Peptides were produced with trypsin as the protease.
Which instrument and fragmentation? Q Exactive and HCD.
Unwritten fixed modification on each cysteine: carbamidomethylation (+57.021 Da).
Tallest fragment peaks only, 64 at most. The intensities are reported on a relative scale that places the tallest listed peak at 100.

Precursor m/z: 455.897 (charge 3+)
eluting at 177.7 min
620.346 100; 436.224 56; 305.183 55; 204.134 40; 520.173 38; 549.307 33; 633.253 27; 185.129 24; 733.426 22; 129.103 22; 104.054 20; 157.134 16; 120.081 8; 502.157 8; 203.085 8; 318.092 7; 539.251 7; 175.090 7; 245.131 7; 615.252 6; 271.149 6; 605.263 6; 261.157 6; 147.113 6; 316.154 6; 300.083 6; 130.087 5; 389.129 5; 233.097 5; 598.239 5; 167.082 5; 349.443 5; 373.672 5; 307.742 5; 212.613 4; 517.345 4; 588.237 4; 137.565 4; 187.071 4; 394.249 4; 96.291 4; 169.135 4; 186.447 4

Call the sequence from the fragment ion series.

The precursor m/z of 455.897 at charge 3+ translates to a neutral mass of 1364.669 Da.

y ladder, starting at 19.018 for water plus a proton, read from the C-terminus:
y1 147.113: +128.095 = K
y2 204.134: +57.021 = G
y3 305.183: +101.049 = T
y4 436.224: +131.041 = M
y5 549.307: +113.083 = L/I
y6 620.346: +71.039 = A
y7 733.426: +113.080 = L/I
Subtracting the last y ion from MH+: 632.25 = an unresolved gap

The b ladder begins at 1.007 (a proton) and is read from the N-terminus:
b2 203.085: +202.078 = possibly A + M, or D + S, or T + T
b? 520.173: +317.088 = an unresolved gap
b? 633.253: +113.080 = L/I

So far the sequence reads <gap 202.078><gap 317.088>LLALMTGK, with masses in place of the unread parts. Each L may be isoleucine.

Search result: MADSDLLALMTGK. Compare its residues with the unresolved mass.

Gap 202.078 -> MA (202.078)
Gap 317.088 -> DSD (317.086)
The peptide's calculated mass is 1364.668 Da.

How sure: high
Peak assignments:
ion	m/z
immonium M	104.05
y1-H2O	129.10
y1-NH3	130.09
y1	147.11
int(LA-CO)	157.13
a2	175.09
int(LA)	185.13
int(AD)	187.07
b2	203.09
y2	204.13
int(MT)	233.10
int(LM)	245.13
int(DSD-H2O)	300.08
y3	305.18
int(DSD)	318.09
int(ADSD)	389.13
y4	436.22
b5-H2O	502.16
b5	520.17
y5	549.31
a6	605.26
b6-H2O	615.25
y6	620.35
b6	633.25
y7	733.43